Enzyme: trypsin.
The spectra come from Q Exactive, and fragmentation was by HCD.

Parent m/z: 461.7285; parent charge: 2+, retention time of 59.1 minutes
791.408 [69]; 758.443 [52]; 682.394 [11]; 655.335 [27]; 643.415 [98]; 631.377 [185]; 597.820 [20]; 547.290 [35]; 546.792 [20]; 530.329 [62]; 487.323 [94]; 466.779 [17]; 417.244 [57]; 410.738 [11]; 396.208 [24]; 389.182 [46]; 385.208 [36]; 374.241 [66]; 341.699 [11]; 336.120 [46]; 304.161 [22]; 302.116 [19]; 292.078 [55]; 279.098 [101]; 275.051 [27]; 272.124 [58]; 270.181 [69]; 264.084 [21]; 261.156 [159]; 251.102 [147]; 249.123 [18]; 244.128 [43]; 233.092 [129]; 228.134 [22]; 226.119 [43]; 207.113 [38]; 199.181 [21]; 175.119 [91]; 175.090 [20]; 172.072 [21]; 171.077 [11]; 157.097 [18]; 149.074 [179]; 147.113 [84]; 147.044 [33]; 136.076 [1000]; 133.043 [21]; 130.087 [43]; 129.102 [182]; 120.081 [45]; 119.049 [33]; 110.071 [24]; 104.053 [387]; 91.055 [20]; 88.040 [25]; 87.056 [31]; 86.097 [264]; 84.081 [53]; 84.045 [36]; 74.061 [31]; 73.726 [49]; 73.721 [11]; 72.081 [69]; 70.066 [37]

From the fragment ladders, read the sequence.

Since the precursor at m/z 461.7285 has charge 2+, its neutral mass is 921.442 Da.

We read the y series from the C-terminus, starting from water plus a proton (19.018):
y1 175.119: +156.101 = R
y2 304.161: +129.042 = E
y3 417.244: +113.083 = L/I
y4 530.329: +113.085 = L/I
y5 631.377: +101.048 = T
y6 791.408: +160.031 = C(+57.02)
Last y ion to whole peptide (MH+): 131.04 = M

The peptide that matches is MC[+57.0215]TLLER, with a calculated mass of 921.441 Da. The mass differences alone cannot distinguish L from I.

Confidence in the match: almost certain, 99%
Peaks accounted for:
175.119,y1
304.161,y2
417.244,y3
530.329,y4
631.377,y5
791.408,y6
396.208,y6^2
292.078,b2
264.084,a2
74.061,imm(T)
84.045,imm(E-H2O)
86.097,imm(L/I)
104.053,imm(M)
133.043,imm(C(cam))
Apparently also in the isolation window: YDGVLLNK, charge 2, m/z 461.25; its peaks: y1 147.113, y2 261.156, b2 279.098, b3 336.120, y3 374.241, y4 487.323, y6 643.415, y7 758.443